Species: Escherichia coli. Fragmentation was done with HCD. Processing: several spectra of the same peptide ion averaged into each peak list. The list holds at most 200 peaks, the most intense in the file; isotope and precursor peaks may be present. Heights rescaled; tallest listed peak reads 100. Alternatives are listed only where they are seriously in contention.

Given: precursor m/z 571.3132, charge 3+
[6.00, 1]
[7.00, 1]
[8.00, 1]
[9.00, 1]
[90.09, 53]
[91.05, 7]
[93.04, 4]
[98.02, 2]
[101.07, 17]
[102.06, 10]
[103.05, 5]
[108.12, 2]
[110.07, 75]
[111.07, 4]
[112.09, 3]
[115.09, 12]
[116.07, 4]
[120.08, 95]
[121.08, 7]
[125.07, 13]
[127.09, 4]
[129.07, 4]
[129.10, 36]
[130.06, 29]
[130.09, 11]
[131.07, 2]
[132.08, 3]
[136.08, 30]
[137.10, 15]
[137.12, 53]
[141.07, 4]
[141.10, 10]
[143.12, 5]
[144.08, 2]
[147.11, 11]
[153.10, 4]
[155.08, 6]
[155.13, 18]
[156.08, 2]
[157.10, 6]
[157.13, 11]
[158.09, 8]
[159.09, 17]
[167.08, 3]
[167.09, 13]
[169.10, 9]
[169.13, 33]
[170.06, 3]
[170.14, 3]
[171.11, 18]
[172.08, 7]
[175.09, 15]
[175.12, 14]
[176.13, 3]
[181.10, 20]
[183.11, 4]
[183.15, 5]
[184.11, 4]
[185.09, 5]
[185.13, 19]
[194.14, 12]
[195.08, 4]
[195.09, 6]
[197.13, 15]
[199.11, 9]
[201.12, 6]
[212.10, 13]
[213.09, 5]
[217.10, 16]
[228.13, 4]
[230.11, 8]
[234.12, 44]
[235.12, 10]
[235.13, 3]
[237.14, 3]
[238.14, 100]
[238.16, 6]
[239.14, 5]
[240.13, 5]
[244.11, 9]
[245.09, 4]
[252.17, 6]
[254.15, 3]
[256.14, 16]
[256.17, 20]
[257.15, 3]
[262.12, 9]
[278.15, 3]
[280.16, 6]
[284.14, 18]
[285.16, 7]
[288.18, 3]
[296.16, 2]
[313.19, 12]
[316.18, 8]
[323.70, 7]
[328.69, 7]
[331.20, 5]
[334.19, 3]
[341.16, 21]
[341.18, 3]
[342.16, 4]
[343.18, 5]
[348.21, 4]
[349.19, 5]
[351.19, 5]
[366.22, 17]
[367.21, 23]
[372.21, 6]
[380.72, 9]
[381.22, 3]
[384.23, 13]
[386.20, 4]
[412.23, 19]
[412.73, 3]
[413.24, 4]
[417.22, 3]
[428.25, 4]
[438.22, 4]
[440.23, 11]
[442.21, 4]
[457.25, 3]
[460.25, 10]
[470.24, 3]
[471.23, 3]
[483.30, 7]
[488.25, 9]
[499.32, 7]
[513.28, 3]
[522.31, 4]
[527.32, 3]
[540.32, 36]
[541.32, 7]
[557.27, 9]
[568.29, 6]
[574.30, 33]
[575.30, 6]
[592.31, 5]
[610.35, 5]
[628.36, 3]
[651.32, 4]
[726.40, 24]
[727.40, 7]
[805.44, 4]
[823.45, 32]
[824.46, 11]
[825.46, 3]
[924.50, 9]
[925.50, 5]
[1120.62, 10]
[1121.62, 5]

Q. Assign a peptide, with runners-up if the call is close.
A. NFGK[Label:13C(6)15N(2)]HPVTPWGVQTK[Label:13C(6)15N(2)] (99%)

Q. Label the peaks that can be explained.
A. 110.07 is imm(H), 137.12 is y1-H2O, 234.12 is a2, 540.32 is y5, 574.30 is b5-H2O, 823.45 is y7, 726.40 is y6, 367.21 is y3-NH3, 341.16 is internal PWG, 256.17 is y2, 412.23 is y7++, 155.13 is y1, 159.09 is imm(W), 101.07 is imm(Q), 366.22 is y3-H2O, 384.23 is y3, 440.23 is internal PWGV, 824.46 is y7 13C, 1120.62 is y10, 924.50 is y8, 244.11 is b2-H2O, 262.12 is b2, 483.30 is y4, 727.40 is y6 13C, 541.32 is y5 13C, 285.16 is internal GVQ, 568.29 is internal PWGVQ, 575.30 is b5-H2O 13C, 238.16 is y2-H2O, 331.20 is internal GK[Label:13C(6)15N(2)]H, 1121.62 is y10 13C, 592.31 is b5, 925.50 is y8 13C, 343.18 is internal WGV, 442.21 is internal TPWG, 438.22 is b4-NH3, 245.09 is b2-NH3, 386.20 is b7-NH3++, 428.25 is internal GK[Label:13C(6)15N(2)]HP, 184.11 is y3-NH3++, 522.31 is y5-H2O, 805.44 is y7-H2O, 342.16 is internal PWG 13C, 111.07 is imm(H) 13C, 825.46 is y7 13C2, 471.23 is internal WGVQ, 334.19 is internal HPV, 235.13 is a2 13C, 412.73 is y7++ 13C

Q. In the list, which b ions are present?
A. b2 and b5.

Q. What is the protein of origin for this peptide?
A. Large ribosomal subunit protein uL2 (rplB, P60422), residues 239 to 253.